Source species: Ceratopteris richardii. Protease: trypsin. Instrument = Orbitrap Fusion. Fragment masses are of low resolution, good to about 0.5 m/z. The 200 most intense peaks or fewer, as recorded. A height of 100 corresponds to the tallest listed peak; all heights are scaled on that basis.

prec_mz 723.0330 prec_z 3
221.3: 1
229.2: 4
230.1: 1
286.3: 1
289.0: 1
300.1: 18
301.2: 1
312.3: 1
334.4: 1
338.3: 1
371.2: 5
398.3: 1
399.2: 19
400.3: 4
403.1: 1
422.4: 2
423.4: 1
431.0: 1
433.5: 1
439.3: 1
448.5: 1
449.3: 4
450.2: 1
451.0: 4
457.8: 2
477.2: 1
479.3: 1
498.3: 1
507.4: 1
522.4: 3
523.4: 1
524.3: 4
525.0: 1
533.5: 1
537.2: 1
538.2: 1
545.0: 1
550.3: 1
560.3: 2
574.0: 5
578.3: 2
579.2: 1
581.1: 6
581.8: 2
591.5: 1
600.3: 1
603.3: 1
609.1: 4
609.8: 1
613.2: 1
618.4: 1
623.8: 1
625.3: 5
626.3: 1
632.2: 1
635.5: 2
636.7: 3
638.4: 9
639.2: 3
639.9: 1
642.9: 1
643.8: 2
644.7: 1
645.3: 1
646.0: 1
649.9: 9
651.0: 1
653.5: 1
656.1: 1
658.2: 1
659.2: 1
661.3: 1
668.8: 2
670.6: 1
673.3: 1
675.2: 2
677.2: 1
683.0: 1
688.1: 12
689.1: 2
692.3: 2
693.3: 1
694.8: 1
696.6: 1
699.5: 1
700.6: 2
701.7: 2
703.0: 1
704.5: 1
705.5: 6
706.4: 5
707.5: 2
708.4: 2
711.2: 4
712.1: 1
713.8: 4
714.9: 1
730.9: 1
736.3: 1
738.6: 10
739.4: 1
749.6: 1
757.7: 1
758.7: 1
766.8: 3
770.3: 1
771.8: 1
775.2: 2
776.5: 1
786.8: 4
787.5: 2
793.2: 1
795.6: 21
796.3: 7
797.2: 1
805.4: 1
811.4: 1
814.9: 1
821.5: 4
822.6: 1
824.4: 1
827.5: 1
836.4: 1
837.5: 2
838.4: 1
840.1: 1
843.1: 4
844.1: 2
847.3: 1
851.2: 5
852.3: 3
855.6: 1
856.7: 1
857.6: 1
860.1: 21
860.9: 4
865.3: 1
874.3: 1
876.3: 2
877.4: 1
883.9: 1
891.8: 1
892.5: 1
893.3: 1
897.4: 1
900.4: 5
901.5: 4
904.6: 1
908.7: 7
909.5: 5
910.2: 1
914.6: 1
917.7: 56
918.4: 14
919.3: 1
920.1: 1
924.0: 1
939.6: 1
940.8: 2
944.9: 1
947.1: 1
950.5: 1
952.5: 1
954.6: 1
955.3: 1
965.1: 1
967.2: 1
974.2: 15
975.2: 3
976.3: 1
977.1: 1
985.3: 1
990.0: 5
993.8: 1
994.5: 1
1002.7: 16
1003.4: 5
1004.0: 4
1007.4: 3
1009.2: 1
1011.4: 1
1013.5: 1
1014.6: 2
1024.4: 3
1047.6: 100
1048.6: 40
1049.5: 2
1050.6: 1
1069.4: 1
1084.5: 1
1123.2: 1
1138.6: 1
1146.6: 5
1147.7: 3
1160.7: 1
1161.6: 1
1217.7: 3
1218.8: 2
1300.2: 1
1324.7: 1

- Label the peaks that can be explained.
  - 449.3: b4
- 450.2: b4 isotope
- 522.4: y4
- 578.3: b5
- 581.1: y10++
- 635.5: y5
- 638.4: y11++
- 649.9: y17+++
- 688.1: y12++
- 692.3: b6
- 693.3: b6 isotope
- 738.6: y13++
- 766.8: b14++
- 795.6: y14++
- 860.1: y15++
- 900.4: y8
- 917.7: y16++
- 974.2: y17++
- 1002.7: y18++
- 1007.4: b9

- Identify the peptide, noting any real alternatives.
  YGLDENTVDFIGHALALYR, 99%